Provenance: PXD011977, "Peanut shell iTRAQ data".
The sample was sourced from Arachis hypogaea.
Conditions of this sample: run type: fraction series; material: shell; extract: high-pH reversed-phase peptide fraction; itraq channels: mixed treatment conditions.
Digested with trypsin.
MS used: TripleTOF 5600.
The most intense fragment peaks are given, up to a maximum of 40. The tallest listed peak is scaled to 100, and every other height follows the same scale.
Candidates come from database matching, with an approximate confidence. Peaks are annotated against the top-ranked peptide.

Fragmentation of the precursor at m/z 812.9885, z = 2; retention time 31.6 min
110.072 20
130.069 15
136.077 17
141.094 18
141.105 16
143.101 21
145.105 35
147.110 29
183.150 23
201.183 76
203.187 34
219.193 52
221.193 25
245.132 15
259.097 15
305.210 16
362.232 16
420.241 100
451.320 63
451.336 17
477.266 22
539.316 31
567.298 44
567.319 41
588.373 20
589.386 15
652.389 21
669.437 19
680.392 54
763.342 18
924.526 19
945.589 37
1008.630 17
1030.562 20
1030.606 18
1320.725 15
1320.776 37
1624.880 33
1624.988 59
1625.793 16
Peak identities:
420.241 b1
451.320 y1
680.392 b3
567.298 b2
945.589 y5
539.316 a2
652.389 a3
588.373 y2
110.072 H immonium
924.526 b5
Shortlist: {"[iTRAQ8plex]-DFLPFLHK[iTRAQ8plex]": "99%"}
PTMs: an iTRAQ 8-plex tag on the N-terminus and an iTRAQ 8-plex tag on K8; Molecular formula: C65[13C]14H121N17[15N]2O17; Calculated monoisotopic mass: 1623.9598 Da; Share of listed intensity explained: 35%; Cleavages seen: 6 of 7; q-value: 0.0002; Observed mass: 1623.962 Da; Residues the ladder does not order: P4-F5